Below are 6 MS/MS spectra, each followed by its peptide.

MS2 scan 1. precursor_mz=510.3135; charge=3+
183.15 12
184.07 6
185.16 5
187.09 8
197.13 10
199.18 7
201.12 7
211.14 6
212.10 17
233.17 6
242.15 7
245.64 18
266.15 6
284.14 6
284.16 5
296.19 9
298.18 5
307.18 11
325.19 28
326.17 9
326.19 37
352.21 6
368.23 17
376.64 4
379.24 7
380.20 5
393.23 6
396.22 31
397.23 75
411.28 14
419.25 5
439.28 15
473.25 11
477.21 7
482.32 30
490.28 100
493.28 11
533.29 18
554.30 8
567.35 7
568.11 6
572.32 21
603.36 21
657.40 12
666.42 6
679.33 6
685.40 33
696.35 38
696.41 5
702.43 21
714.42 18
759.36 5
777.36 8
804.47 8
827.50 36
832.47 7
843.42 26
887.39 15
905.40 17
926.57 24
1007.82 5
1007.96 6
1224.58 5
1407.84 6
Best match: LFKPEVLVLPFAR (fairly confident)
Precursor error: +0.6 ppm; Observed mass: 1527.919 Da; Order not shown by the fragments: L1-V6, F11-R13
Annotated peaks: y3 393.23 | y4 490.28 | y4²⁺ 245.64 | y5 603.36 | y6 702.43 | b6 714.42 | b7 827.50 | b8 926.57 | y4-NH3 473.25 | y6-NH3 685.40 | b6-H2O 696.41 | a2 233.17 | internal PEV 326.17

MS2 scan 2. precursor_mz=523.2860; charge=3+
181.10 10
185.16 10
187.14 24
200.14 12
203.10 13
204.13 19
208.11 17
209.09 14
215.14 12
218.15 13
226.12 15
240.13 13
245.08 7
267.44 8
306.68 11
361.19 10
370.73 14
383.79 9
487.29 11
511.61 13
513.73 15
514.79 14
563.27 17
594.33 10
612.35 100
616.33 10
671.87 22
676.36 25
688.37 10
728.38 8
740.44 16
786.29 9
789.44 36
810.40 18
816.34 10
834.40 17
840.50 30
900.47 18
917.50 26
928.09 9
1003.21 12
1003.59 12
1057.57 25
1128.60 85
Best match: QPTIATTDKPDRPK (fairly confident)
Precursor error: -0.3 ppm; Observed mass: 1566.836 Da; Order not shown by the fragments: Q1-P2, T3-I4, T6-D8, P10-K14
Annotated peaks: y5 612.35 | y5²⁺ 306.68 | y6 740.44 | y6²⁺ 370.73 | y9 1057.57 | y10 1128.60 | y12²⁺ 671.87 | b2 226.12 | b2-H2O 208.11 | b2-NH3 209.09 | b6-H2O 594.33 | b8-H2O 810.40 | internal TI-CO 187.14 | internal TT 203.10 | internal TI 215.14

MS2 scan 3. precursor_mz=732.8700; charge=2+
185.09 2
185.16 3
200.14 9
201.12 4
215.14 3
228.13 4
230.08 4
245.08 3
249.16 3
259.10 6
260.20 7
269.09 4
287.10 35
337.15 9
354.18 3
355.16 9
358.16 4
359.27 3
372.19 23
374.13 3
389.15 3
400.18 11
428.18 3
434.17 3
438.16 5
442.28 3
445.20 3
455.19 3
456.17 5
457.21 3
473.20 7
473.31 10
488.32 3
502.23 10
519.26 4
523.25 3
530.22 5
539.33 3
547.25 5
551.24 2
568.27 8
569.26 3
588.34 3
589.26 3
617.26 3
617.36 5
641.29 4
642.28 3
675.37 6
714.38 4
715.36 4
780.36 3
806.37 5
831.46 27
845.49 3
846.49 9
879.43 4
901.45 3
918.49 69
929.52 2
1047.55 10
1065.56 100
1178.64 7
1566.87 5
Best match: GDNIFSVGSDNVLK (confident)
Precursor error: -0.1 ppm; Observed mass: 1463.725 Da; Order not shown by the fragments: G1-N3, V7-G8, L13-K14
Annotated peaks: y2 260.20 | y3 359.27 | y4 473.31 | y5 588.34 | y6 675.37 | y8 831.46 | y9 918.49 | y10 1065.56 | y11 1178.64 | b3 287.10 | b4 400.18 | b5 547.25 | y7-H2O 714.38 | y7-NH3 715.36 | y10-H2O 1047.55 | b3-H2O 269.09 | b5-NH3 530.22 | b6-NH3 617.26 | a3 259.10 | a4 372.19 | a5 519.26 | internal NI-CO 200.14 | internal NI 228.13 | internal DN 230.08 | internal GSDN 374.13

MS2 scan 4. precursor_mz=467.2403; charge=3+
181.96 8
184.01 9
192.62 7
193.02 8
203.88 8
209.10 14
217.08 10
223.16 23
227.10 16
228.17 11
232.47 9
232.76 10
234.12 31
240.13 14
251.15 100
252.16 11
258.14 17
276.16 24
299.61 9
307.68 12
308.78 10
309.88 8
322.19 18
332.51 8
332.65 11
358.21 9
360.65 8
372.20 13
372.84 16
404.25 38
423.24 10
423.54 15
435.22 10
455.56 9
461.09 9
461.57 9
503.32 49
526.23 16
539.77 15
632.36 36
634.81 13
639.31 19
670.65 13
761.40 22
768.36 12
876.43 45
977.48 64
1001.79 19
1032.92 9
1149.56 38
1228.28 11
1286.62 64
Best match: LHATTDEEVKEK (confident)
Precursor error: -0.0 ppm; Observed mass: 1398.699 Da; Order not shown by the fragments: E11-K12
Annotated peaks: y2 276.16 | y3 404.25 | y4 503.32 | y4²⁺ 252.16 | y5 632.36 | y6 761.40 | y7 876.43 | y8 977.48 | y9²⁺ 539.77 | y10 1149.56 | y11 1286.62 | b2 251.15 | b3 322.19 | b4 423.24 | b6 639.31 | b7 768.36 | y2-H2O 258.14 | y5-H2O²⁺ 307.68 | y6-H2O²⁺ 372.20 | y11-H2O²⁺ 634.81 | a2 223.16 | internal HA 209.10 | internal TD 217.08 | internal VK 228.17

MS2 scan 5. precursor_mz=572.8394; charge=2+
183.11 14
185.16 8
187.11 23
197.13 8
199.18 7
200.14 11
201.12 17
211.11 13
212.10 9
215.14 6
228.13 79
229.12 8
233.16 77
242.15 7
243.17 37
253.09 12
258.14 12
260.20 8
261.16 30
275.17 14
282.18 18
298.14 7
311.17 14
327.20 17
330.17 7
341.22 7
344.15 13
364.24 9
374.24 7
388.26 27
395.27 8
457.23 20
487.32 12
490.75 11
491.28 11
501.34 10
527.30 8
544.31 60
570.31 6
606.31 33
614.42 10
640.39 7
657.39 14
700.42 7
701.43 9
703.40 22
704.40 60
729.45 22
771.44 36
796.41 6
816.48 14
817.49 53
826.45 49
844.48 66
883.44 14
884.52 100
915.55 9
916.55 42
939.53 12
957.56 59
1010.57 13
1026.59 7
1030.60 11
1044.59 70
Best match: VSLDDLILQK isolated at M+1 (fairly confident)
Observed mass: 1143.664 Da (M+1 peak); Order not shown by the fragments: Q9-K10
Annotated peaks: y2 275.17 | y3 388.26 | y4 501.34 | y5 614.42 | y6 729.45 | y7 844.48 | y8 957.56 | y9 1044.59 | b2 187.11 | y2-NH3 258.14 | y9-H2O 1026.59 | b3-H2O 282.18 | internal LDD 344.15 | internal LDDL 457.23

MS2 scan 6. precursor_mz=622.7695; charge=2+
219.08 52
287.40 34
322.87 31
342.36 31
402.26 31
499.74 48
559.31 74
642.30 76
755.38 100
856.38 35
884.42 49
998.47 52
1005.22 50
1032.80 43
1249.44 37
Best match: DMNELNDHTR (fairly confident)
Precursor error: -0.6 ppm; Observed mass: 1243.524 Da; Order not shown by the fragments: D1-M2, N6-R10
Annotated peaks: y5 642.30 | y6 755.38 | y7 884.42 | y8 998.47 | y8²⁺ 499.74 | a2 219.08

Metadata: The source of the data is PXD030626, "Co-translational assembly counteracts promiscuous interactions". Source organism: Saccharomyces cerevisiae. Strep-Tactin affinity pull-down eluates reduced (TCEP), alkylated (IAA), S-trap tryptic digestion, OASIS desalting; nano-LC C18 (50 cm) 90 min gradient, data-dependent HCD on Orbitrap Fusion Lumos. The protein sample was treated with trypsin for digestion. Instrument | Orbitrap Fusion Lumos. Fragment m/z values are singly charged equivalents where a charge could be assigned, and as recorded otherwise.